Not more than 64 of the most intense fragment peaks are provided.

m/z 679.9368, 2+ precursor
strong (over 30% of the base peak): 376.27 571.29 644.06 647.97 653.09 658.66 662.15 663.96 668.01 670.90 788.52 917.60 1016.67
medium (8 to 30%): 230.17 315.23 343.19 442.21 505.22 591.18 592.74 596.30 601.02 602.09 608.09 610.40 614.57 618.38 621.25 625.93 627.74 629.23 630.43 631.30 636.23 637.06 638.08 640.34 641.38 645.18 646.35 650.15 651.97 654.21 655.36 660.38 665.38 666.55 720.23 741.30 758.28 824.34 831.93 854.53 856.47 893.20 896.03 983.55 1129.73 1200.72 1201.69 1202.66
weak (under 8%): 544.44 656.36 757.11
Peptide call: (tmt)-IVEK(ac)LEK(tmt) (prob. 98%)
Chemical formula: C57[13C]8H113N11[15N]2O17
Theoretical neutral mass: 1357.8586 Da
Mass error: +0.3 ppm
Backbone bonds with an ion: 6 of 6
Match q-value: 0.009
Precursor neutral mass: 1357.859 Da
Order not shown by the fragments: none
Peak identities: 376.27 is y1 | 505.22 is y2 | 618.38 is y3 | 788.52 is y4 | 917.60 is y5 | 1016.67 is y6 | 343.19 is b1 | 442.21 is b2 | 571.29 is b3 | 741.30 is b4 | 854.53 is b5 | 983.55 is b6 | 315.23 is a1 | 670.90 is precursor-H2O²⁺

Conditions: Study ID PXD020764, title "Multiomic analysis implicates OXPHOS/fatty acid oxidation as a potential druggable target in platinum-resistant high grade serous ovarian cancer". Derived from Homo sapiens. Conditions of this sample: material: cells; health: high grade serous ovarian cancer; extract: acetyl-lysine peptide enrichment (acetylome); multiplexed conditions: cell line pairs (platinum-sensitive and resistant), carboplatin 8 h, 24 h or vehicle, plus bridge channel. Digestion protease: trypsin. MS instrument: Orbitrap Fusion | fragmentation: CID. Expect fragment mass errors of up to 0.5 m/z.